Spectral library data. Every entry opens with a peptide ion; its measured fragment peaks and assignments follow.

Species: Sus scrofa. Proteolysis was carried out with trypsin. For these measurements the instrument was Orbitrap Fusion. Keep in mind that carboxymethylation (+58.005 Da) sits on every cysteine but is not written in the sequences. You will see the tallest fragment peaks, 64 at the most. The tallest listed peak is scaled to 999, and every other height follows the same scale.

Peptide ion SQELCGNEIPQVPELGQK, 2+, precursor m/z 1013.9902
168.06 22
173.32 24
173.46 92
173.50 254
173.50 104
173.51 67
173.53 57
173.59 22
175.12 41
204.09 32
216.10 73 b2
325.19 26 internal-PQV
332.19 58 y3
345.14 111 b3
350.63 25
373.98 25
445.28 45 y4
458.22 56 b4
480.23 30
509.33 24
530.19 29
562.26 45
658.32 29
661.33 48
671.37 590 y6
678.30 45
741.85 32
745.29 43
770.44 64 y7
773.28 46 b7-17
792.30 37
893.99 36
902.33 66 b8-17
919.35 130 b8
922.29 34
933.41 33
981.37 54
995.55 999 y9
1005.47 45 p-17^2
1016.95 78
1028.95 37
1032.43 81 b9
1035.93 49
1036.42 69
1108.63 95 y10
1166.54 94
1167.53 43
1237.70 42 y11
1238.68 55
1408.73 87 y13
1409.75 50
1569.74 53 y14
1571.76 56
Confidence in the match: secure, 99%